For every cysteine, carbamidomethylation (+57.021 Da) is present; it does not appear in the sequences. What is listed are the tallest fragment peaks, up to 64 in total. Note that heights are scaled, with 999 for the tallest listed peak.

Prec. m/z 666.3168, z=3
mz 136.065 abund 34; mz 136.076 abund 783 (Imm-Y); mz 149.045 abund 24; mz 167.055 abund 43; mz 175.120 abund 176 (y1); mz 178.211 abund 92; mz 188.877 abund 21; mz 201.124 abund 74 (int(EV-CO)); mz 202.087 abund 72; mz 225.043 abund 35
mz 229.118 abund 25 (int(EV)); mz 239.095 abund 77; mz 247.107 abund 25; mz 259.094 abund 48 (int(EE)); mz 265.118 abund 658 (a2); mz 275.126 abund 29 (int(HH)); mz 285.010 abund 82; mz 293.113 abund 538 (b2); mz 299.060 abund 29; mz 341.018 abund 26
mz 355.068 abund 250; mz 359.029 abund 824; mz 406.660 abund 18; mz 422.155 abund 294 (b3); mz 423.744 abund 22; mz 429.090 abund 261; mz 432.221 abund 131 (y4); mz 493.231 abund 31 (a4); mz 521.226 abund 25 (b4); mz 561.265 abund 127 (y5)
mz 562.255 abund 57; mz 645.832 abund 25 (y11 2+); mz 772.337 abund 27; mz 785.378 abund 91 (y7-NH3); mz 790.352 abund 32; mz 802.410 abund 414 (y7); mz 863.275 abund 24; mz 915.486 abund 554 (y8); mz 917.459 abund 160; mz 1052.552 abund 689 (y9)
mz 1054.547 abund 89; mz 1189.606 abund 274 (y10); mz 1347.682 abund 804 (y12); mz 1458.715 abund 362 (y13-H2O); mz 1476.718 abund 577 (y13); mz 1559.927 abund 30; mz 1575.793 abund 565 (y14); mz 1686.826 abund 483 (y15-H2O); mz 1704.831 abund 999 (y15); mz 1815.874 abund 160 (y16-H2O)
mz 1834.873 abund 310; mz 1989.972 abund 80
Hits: {"YEEVEGTHHIQLEAADR": 0.99}
Chemical formula: C85H129N25O31; Calculated monoisotopic mass: 1995.9286 Da; Intensity explained: 77%; Protein: Probable serine hydrolase (LOC113498527, A0A7E5W1G3); Position in protein: 287-303; Neutral mass: 1995.929 Da; Order taken from the database: Y1-E2, Q11-L12, A14-D16

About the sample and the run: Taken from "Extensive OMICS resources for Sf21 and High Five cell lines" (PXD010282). The study's record names Spodoptera frugiperda and Trichoplusia ni. Proteolysis: trypsin. Fragment peaks have been charge-reduced to 1+ wherever their charge could be determined.